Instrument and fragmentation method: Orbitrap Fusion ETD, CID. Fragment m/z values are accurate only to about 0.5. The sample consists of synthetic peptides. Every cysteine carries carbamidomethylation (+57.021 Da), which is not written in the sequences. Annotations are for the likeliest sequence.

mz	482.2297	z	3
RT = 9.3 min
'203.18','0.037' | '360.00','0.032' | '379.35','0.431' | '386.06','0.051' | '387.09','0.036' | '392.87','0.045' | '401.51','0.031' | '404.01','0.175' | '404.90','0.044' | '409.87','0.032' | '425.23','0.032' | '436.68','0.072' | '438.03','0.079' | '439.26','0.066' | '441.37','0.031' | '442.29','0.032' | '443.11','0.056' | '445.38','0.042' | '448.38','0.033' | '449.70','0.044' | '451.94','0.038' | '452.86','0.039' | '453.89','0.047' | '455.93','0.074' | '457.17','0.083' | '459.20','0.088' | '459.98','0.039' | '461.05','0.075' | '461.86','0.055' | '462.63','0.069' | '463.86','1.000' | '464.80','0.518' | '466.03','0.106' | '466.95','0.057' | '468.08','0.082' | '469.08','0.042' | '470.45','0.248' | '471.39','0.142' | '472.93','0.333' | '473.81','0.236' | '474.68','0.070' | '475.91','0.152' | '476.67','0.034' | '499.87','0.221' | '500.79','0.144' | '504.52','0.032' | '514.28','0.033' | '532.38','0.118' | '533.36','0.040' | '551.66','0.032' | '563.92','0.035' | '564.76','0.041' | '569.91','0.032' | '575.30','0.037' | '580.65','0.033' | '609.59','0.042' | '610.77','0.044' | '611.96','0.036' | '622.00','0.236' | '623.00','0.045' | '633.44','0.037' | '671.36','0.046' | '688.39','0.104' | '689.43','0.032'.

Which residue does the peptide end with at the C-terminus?
The residue is lysine (K).

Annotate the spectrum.
532.38  y5
379.35  y7(2+)
622.00  y11(2+)
203.18  b2
445.38  b4
688.39  b6
457.17  b8(2+)
533.36  y5 iso1
689.43  b6 iso1

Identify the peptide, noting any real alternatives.
SDNKENPQQEGAK (99%)

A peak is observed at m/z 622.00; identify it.
m/z 622.00: y11(2+), the last 11 residues (NKENPQQEGAK), charge 2+.